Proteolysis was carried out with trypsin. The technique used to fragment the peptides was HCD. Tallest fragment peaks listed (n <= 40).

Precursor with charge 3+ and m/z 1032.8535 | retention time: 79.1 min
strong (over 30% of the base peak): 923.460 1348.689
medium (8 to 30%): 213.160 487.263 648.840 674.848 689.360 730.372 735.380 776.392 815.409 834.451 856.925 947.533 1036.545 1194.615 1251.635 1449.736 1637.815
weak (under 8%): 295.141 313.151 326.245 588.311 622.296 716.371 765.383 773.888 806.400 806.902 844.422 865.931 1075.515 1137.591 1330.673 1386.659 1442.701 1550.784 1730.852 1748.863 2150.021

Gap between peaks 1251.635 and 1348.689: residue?
They sit 97.054 apart, and that matches proline (P) (residue mass 97.053).

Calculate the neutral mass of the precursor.
Result 3095.539 Da; calc: (m/z − 1.00728) × 3.

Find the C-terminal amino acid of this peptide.
R, arginine.

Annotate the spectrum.
487.263: y5; 588.311: y6; 689.360: y7; 776.392: y8; 923.460: y9; 1036.545: y10; 1137.591: y11; 1194.615: y12; 1251.635: y13; 1348.689: y14; 674.848: y14(2+); 1449.736: y15; 1550.784: y16; 1637.815: y17; 2150.021: y21; 1075.515: y21(2+); 1442.701: y28(2+); 213.160: b2; 326.245: b3; 834.451: b8; 947.533: b9; 648.840: b12(2+); 730.372: b13(2+); 773.888: b14(2+); 1748.863: b16; 1330.673: y14-H2O; 716.371: y15-H2O(2+); 815.409: b15-H2O(2+); 1730.852: b16-H2O; 865.931: b16-H2O(2+); 313.151: TPGG internal

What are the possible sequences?
VILNDAAHLPHDYSTTPGGTLFSTTPGGTR
Probability: 0.99

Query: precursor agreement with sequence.
The calculated m/z is 1032.8510, so the error is +2.4 ppm.

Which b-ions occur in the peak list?
b2, b3, b8, b9, b12, b13, b14 and b16.